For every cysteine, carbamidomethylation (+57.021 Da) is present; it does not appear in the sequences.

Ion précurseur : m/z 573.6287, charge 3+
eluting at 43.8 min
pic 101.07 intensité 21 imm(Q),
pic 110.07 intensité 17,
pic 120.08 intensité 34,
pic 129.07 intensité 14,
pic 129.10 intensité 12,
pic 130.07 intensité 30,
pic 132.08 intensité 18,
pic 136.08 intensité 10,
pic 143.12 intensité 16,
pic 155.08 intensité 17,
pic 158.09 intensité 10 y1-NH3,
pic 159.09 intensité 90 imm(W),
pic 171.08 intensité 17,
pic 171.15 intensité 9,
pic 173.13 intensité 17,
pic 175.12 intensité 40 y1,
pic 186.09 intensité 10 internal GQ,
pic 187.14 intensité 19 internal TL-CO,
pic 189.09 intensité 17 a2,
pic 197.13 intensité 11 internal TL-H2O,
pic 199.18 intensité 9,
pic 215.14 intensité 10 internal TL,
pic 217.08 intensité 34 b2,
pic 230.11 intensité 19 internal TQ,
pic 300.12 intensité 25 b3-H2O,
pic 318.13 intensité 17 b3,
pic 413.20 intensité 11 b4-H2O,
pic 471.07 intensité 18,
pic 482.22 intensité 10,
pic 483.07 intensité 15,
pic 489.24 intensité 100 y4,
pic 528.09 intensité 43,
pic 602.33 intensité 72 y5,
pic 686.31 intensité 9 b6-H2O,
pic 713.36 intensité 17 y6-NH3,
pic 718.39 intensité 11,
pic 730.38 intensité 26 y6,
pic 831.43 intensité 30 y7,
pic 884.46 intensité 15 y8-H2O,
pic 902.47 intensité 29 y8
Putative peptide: TDTLWSIATQLGQER [0.99]
Elemental formula: C74H119N21O26; Precursor mass error: +0.4 ppm; Bonds covered: 8 of 14; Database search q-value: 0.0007; Order not shown by the fragments: T1-D2, L4-I7, G12-E14

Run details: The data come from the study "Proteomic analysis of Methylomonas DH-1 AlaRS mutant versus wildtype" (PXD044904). Taxon: Methylomonas sp. The study asks why a single-point mutation (L219M) in alanyl-tRNA synthetase raises lactate tolerance in the methanotroph Methylomonas sp. DH-1. Whole-cell proteomes of strains carrying wild-type AlaRS or AlaRS L219M were compared under normal growth and lactate stress. The sample: strain: DH-1; material: cells; medium: nitrate mineral salts medium with 20% methane. Protease for the digest: trypsin. The peptide ions were fragmented by HCD; the mass spectrometer was Q Exactive Plus.